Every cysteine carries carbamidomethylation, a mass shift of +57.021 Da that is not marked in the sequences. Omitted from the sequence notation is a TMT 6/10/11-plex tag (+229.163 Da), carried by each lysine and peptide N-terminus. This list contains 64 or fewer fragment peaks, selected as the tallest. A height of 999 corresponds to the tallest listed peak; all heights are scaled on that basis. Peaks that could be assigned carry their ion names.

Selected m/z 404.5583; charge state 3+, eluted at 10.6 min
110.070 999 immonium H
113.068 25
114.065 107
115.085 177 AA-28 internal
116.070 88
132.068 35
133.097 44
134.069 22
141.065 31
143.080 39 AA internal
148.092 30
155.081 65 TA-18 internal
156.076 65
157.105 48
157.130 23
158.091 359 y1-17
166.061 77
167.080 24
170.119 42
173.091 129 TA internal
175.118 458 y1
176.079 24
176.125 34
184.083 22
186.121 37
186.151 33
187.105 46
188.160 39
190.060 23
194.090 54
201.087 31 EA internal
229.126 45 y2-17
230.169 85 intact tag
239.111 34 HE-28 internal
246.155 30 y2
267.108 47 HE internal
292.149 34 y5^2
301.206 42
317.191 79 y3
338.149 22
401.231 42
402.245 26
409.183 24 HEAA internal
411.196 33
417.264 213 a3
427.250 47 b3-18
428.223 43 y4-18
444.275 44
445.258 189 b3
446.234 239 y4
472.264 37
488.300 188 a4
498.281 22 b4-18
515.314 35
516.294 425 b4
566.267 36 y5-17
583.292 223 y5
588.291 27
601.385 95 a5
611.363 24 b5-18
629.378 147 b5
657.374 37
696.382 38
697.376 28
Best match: GGTALHEAAR
Match probability: 99%
Calculated monoisotopic mass: 1210.6621 Da | Mass error: -7.5 ppm | Matched intensity: 77% | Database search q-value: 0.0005 | Stretches of unproven order: G1-T3

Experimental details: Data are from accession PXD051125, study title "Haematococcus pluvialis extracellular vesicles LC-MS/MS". EVs isolated from culture medium; proteins extracted with an exosome protein kit, reduced with DTT, alkylated with iodoacetamide, trypsin digested, C18 desalted, TMT labelled, HPLC fractionated, LC-MS/MS, MaxQuant. Sample details: organism: Haematococcus pluvialis; material: extracellular vesicles from culture medium; treatment: high light (350 µmol/m2/s) and sodium acetate (45 mM) stress; extract: exosome protein extraction kit, tryptic peptides; method: TMT labelling, HPLC fractionation, LC-MS/MS. The digesting enzyme was trypsin.